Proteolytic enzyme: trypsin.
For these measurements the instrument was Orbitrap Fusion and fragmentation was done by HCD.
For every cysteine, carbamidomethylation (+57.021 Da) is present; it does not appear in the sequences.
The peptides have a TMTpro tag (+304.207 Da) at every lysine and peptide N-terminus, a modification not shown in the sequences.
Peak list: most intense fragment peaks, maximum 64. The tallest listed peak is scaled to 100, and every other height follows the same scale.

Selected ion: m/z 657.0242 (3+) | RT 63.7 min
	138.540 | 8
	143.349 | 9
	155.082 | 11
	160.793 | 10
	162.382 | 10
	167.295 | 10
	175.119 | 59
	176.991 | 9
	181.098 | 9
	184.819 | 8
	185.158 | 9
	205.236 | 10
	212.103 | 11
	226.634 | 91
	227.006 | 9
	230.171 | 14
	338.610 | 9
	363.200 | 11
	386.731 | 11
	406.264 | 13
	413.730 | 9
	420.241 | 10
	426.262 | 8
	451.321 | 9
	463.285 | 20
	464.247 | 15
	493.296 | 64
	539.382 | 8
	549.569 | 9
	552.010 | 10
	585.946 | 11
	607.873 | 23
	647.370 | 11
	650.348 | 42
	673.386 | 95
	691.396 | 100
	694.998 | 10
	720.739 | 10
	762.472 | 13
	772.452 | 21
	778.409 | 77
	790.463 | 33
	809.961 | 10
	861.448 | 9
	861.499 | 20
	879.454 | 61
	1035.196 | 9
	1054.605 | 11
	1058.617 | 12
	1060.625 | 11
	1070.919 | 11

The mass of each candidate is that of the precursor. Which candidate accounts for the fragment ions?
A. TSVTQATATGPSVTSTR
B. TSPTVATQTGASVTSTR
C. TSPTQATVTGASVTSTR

TSPTVATQTGASVTSTR, labeled B. Matches among the b and y ions: 6 for A, 11 for B and 9 for C.

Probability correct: 99%
Marked peaks:
- 691.396: b4
- 673.386: b4-H2O
- 778.409: y8
- 493.296: b2
- 879.454: y9
- 175.119: y1
- 650.348: y6
- 790.463: b5
- 772.452: b5-H2O
- 861.499: b6
- 464.247: y4
- 762.472: a5
- 406.264: b1
- 363.200: y3
- 861.448: y9-H2O